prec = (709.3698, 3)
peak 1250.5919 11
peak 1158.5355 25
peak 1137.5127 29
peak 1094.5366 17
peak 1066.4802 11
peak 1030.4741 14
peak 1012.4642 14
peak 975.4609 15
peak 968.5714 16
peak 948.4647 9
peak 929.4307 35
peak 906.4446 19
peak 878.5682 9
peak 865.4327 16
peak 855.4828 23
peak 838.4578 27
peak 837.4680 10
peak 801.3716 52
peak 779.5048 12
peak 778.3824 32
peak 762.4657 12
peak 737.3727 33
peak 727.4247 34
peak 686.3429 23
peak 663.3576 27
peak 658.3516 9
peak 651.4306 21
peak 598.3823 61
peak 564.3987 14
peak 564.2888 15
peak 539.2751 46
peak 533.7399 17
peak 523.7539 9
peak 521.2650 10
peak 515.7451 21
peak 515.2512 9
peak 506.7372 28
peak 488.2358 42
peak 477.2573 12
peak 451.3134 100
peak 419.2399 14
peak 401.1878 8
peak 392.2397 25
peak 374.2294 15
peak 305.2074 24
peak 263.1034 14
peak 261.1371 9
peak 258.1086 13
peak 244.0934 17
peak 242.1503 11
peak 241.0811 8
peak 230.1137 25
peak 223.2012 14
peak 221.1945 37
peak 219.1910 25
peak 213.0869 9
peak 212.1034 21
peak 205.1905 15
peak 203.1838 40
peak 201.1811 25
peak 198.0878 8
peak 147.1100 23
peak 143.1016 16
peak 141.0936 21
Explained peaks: y1 (451.3134) | y2 (598.3823) | y3 (727.4247) | y4 (855.4828) | y5 (968.5714) | y8²⁺ (663.3576) | b1 (392.2397) | b2 (539.2751) | b3 (686.3429) | b4 (801.3716) | b5 (929.4307) | b6 (1030.4741) | b7 (1158.5355) | y4-H2O (837.4680) | y4-NH3 (838.4578) | y4-H2O²⁺ (419.2399) | b2-H2O (521.2650) | b4-CH4SO (737.3727) | b5-CH4SO (865.4327) | b6-H2O (1012.4642) | b7-CH4SO (1094.5366) | a3 (658.3516)
Best hit: [+304.2054]-SM[+15.9949]FDQTQIQEFK[+304.2054], probability 0.99
Modifications: an iTRAQ 8-plex tag on the N-terminus, oxidation on M2 and an iTRAQ 8-plex tag on K12; Elemental formula: C80[13C]14H148N22[15N]2O29S; Mass error: -4.7 ppm; Matched intensity: 46%; Bond coverage: 11 of 11; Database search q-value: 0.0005; Precursor neutral mass: 2125.088 Da; Specificity: one end was not made by the enzyme; Residues the ladder does not order: none

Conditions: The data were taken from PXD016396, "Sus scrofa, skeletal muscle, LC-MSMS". The sample was taken from Sus scrofa domesticus. Conditions of this sample: run type: fraction series; strain: Duroc x Landrace x Large White crossbred; material: longissimus dorsi skeletal muscle; multiplexed diets: control (1.31% lysine), lysine deficiency (0.83% lysine), lysine rescue, pooled reference; fraction: 12. Digested with trypsin. Fragmentation was carried out by HCD, with Orbitrap Fusion as the instrument.